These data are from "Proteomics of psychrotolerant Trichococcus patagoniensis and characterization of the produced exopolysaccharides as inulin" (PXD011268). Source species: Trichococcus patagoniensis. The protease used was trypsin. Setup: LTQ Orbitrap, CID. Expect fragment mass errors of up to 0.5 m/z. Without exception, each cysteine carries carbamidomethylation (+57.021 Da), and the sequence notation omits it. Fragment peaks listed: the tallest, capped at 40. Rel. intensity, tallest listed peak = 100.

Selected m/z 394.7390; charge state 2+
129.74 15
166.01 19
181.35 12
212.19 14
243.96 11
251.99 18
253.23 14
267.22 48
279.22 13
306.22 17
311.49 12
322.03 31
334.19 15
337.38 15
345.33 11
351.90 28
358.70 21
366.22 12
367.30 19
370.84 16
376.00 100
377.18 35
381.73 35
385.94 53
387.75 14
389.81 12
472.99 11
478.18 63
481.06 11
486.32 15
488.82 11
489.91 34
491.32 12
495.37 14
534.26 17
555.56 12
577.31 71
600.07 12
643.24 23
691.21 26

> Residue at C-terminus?
It is lysine (K).

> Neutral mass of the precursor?
The expression (m/z − 1.00728) × 2 evaluates to 787.463 Da.

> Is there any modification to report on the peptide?
No, none to report.

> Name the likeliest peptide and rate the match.
PNVALFK (0.95)

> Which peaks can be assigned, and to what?
  478.18 y(4)
  577.31 y(5) +V
  691.21 y(6) +N
  212.19 b(2) +PN
  495.37 b(5) +VAL
  385.94 prec-H2O++

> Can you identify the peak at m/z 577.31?
m/z 577.31 is labelled y(5), which refers to the last 5 residues (VALFK), charge 1+.

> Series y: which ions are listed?
y4, y5 and y6.